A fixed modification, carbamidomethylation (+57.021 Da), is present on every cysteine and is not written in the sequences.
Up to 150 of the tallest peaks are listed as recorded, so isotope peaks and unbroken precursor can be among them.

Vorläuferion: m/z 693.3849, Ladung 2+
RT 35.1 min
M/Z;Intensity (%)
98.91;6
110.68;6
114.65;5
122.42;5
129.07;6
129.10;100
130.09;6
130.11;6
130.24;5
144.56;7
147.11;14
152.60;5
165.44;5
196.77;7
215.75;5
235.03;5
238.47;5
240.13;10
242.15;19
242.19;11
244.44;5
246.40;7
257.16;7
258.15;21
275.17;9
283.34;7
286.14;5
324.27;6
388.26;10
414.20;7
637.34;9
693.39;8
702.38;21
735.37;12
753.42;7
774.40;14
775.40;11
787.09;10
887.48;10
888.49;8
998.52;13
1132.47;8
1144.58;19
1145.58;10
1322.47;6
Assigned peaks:
147.11,y1 +K
275.17,y2 +Q
388.26,y3 +I
774.40,y7
887.48,y8 +L
1144.58,y10 +EQ
242.19,b2 +IK
998.52,b9
129.10,y1-H2O
130.09,y1-NH3
257.16,y2-H2O
258.15,y2-NH3
693.39,precursor²⁺
286.14,int(LGD)
414.20,int(QLGD)
130.11,y1-H2O iso1
775.40,y7 iso1
888.49,y8 iso1
1145.58,y10 iso1
Possible sequences:
- IKEQLGDDVIQK: near certain
Mods: none | Calculated monoisotopic mass: 1384.7562 Da | Mass error: -0.7 ppm | Intensity explained: 59% | Bonds covered: 6 of 11 | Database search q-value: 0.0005 | Protein's organism: Dicentrarchus labrax | Order not shown by the fragments: I1-K2, E3-Q4, G6-V9

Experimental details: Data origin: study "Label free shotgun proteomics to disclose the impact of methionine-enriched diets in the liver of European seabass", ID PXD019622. The material is from Dicentrarchus labrax. The sample: material: liver; time: 85 days of feeding. The proteins underwent trypsin digestion. Which instrument? Q Exactive.